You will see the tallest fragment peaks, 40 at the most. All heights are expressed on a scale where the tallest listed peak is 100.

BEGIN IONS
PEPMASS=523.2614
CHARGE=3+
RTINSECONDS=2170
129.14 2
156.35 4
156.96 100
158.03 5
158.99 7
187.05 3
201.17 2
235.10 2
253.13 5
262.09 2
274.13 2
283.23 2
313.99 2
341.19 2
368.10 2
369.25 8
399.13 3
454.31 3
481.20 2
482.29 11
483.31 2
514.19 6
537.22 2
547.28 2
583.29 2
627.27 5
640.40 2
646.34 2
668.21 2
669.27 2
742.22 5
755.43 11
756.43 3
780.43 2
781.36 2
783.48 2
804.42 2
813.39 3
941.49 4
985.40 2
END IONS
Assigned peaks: 262.09: y2 +DQ, 399.13: y3 +H, 514.19: y4 +D, 627.27: y5 +I, 742.22: y6 +D, 813.39: y7 +A, 985.40: y9 +GD, 369.25: b3 +RIV, 482.29: b4 +I, 583.29: b5 +T, 640.40: b6 +G, 755.43: b7 +D, 941.49: b9 +AD, 253.13: b2-NH3, 454.31: a4, 483.31: b4 isotope, 756.43: b7 isotope
Peptide matches:
* RIVITGDADIDHDQ - 99%
Chemical formula: C65H106N20O25
Monoisotopic mass: 1566.7638 Da
Precursor error: -0.9 ppm
Matched intensity: 34%
Bonds covered: 10 of 13
Neutral mass: 1566.762 Da
Peptide ends: one end was not made by the enzyme
Stretches of unproven order: R1-V3, D13-Q14

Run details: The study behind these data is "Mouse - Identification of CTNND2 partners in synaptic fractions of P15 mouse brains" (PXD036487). The specimen is from Mus musculus. For digestion, trypsin was used. The instrument was Orbitrap Fusion, and the fragmentation method was HCD. MS2 resolution: low (0.5 m/z tolerance).